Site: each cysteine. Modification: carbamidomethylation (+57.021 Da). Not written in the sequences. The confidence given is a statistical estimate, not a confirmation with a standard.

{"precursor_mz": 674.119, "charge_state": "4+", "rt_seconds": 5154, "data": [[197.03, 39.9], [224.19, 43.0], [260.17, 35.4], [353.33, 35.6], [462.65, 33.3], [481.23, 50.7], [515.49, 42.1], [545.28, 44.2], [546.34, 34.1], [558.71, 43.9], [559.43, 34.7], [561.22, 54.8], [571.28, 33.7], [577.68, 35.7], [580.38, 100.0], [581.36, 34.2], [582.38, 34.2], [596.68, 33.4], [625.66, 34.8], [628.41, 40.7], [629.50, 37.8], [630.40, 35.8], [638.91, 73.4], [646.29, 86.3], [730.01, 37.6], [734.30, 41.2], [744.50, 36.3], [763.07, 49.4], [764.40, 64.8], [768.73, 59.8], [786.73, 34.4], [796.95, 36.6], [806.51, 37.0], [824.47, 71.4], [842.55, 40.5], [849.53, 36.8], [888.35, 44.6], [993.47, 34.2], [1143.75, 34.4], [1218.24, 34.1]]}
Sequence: QLEQVIAINLLPSRDTQYLSLIK + a calcium ion in place of two protons (+37.947 Da) (site open)
Conf.: toss-up
Measured neutral mass: 2692.447 Da
Fragment annotation:
730.01: y12++
260.17: y2+
786.73: y13++

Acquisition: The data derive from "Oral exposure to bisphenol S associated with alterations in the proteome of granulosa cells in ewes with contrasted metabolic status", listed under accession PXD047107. This one is from Ovis aries. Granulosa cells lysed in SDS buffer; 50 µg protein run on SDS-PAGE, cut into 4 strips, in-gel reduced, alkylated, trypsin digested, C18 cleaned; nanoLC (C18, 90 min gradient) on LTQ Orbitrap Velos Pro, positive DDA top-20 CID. Conditions of this sample: strain: Ile-de-France; material: granulosa cells from preovulatory follicles; fraction: gel band 2. The digesting enzyme was trypsin. Instrument = LTQ Orbitrap Velos. The fragment scans are low resolution (about ±0.5 m/z).